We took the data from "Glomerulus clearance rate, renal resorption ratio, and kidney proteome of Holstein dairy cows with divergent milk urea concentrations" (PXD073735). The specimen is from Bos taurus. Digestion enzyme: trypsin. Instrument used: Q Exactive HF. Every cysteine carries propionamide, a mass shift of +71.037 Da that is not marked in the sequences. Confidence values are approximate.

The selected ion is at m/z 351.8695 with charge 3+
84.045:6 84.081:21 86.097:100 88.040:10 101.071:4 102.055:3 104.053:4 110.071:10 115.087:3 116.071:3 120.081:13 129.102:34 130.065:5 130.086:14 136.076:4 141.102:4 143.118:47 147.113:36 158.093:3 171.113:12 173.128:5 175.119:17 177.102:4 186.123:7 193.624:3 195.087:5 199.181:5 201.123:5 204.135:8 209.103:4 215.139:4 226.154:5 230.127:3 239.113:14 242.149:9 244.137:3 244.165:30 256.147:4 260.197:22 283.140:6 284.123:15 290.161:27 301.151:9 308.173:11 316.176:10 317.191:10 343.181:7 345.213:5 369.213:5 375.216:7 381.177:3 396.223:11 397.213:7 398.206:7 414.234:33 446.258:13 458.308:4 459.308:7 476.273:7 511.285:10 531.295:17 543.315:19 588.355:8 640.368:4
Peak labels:
- 147.11: y1 +K
- 260.20: y2 +L
- 446.26: y4 +AD
- 543.32: y5 +P
- 640.37: y6 +P
- 301.15: b3 +N(deam)GK
- 414.23: b4 +L
- 511.29: b5 +P
- 256.15: b5^2
- 129.10: y1-H2O
- 130.09: y1-NH3
- 283.14: b3-H2O
- 284.12: b3-NH3
- 396.22: b4-H2O
- 88.04: a1
- 186.12: int(GK)
- 381.18: int(PPAD)
- 84.08: immonium K-NH3
- 86.10: immonium L/I
ID: N(deam)GKLPPADLK
Est. probability: 98%
PTMs: deamidation on N1
Chemical formula: C47H80N12O15
Mass error: +0.1 ppm
Bond coverage: 6 of 9
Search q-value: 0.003
Source protein: Solute carrier family 22 member 1 (SLC22A1, A7MBE0)
Taxon: Bos taurus